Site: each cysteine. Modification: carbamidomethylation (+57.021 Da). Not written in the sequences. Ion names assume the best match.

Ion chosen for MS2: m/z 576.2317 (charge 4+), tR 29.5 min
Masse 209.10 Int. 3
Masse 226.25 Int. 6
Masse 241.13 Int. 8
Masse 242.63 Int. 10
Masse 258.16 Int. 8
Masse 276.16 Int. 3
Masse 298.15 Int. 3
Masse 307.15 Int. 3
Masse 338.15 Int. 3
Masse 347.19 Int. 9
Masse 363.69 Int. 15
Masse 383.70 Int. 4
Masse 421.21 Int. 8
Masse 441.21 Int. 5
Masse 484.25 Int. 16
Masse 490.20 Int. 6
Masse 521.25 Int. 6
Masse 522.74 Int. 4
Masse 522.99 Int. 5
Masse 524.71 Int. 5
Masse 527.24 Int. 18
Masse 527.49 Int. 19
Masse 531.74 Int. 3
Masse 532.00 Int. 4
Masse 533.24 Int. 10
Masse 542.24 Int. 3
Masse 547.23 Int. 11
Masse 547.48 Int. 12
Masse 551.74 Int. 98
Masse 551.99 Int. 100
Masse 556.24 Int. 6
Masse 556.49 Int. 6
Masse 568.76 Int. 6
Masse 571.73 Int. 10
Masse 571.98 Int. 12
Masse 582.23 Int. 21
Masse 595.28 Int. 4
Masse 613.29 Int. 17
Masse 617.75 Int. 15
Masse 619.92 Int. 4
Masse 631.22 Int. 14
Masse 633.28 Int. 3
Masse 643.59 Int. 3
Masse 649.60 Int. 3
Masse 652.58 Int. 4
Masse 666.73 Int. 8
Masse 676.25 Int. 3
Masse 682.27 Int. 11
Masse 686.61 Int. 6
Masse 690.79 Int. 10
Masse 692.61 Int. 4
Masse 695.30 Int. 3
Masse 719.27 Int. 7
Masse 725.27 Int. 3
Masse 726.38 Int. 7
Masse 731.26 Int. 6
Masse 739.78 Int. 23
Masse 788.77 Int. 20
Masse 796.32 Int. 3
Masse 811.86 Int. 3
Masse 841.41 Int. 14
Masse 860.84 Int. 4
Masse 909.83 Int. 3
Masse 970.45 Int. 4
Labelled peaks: 276.16 y2; 347.19 y3; 484.25 y4; 242.63 y4²⁺; 613.29 y5; 307.15 y5²⁺; 726.38 y6; 363.69 y6²⁺; 841.41 y7; 421.21 y7²⁺; 970.45 y8; 521.25 y9²⁺; 258.16 b2; 490.20 b8²⁺; 631.22 b10²⁺; 666.73 b11²⁺; 731.26 b12²⁺; 788.77 b13²⁺; 909.83 b15²⁺; 652.58 b16³⁺; 676.25 b17³⁺; 719.27 b18³⁺; 595.28 y5-H2O; 298.15 y5-H2O²⁺; 241.13 b2-NH3; 383.70 b7-H3PO4²⁺; 441.21 b8-H3PO4²⁺; 524.71 b9-H3PO4²⁺; 582.23 b10-H3PO4²⁺; 617.75 b11-H3PO4²⁺; 739.78 b13-H3PO4²⁺; 796.32 b14-H3PO4²⁺; 860.84 b15-H3PO4²⁺; 551.74 precursor-H3PO4⁴⁺; 571.73 precursor-H2O⁴⁺; 571.98 precursor-NH3⁴⁺; 209.10 internal-HA; 338.15 internal-EHA; 551.99 precursor-H3PO4⁴⁺ isotope
Matches:
1. TRPGRES[Phospho]DS[Phospho]DAEDLEHAEK [98%]
Modified residues: phosphorylation on S7 and phosphorylation on S9 | Elemental formula: C85H138N28O43P2 | Theoretical neutral mass: 2300.8948 Da | Error: +1.3 ppm | Bonds covered: 11 of 18 | Precursor neutral mass: 2300.898 Da | Order not shown by the fragments: T1-R2, P3-D8, S9-D10

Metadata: Derived from Arabidopsis thaliana. The sample: strain: Col-0; genotype: wild type; material: shoot; treatment: abscisic acid (ABA); dose: 50 µM; time: 90 min; extract: phosphopeptide enrichment (HAMMOC). The proteins had been digested by trypsin. Which instrument and fragmentation? Q Exactive and HCD.